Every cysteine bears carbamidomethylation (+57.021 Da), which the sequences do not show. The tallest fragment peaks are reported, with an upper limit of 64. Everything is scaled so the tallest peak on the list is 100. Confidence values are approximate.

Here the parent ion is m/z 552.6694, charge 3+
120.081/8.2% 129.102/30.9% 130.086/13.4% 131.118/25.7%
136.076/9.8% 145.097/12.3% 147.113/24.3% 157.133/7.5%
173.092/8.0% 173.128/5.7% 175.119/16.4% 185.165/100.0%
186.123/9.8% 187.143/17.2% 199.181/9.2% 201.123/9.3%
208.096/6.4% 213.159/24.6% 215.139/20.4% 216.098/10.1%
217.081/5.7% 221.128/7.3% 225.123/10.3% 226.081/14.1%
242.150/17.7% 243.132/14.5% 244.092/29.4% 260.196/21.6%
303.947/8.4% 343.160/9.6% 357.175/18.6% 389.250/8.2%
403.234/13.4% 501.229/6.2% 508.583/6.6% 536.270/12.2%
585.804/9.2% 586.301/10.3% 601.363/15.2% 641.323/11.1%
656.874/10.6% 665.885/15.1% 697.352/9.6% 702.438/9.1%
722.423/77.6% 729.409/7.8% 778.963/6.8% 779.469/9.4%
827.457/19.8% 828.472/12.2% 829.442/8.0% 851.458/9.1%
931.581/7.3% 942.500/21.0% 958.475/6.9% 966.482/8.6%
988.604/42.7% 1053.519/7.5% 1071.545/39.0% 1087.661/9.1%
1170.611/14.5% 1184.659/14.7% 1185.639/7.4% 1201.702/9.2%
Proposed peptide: VIIENVGTKSELIIK
Posterior probability: 99%
PTMs: none
Elemental formula: C75H134N18O23
Calculated monoisotopic mass: 1654.9869 Da
Precursor error: -0.3 ppm
Cleavages seen: 11 of 14
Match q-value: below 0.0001
Protein: Titin (Ttn, A2ASS6)
Location: 16939-16953
Taxon: Mus musculus
Labelled peaks:
y1-H2O: 129.102
y1-NH3: 130.086
y1: 147.113
a2: 185.165
y3(2+): 187.143
b2: 213.159
int(IE-CO): 215.139
int(EN-CO): 216.098
int(SE): 217.081
int(IE-H2O): 225.123
int(EN-H2O): 226.081
int(IE): 243.132
int(EN): 244.092
y2: 260.196
int(ENV): 343.160
int(IEN): 357.175
y11(2+): 601.363
y12-H2O(2+): 656.874
y12(2+): 665.885
y6: 702.438
y13(2+): 722.423
y14(2+): 778.963
y14(2+)+i: 779.469
y8: 931.581
y9: 988.604
y10: 1087.661
y11: 1201.702

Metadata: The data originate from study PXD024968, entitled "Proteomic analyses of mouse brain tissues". Sample origin: Mus musculus. The peptides come from proteins digested with trypsin. For these measurements the instrument was Q Exactive HF and fragmentation was done by HCD.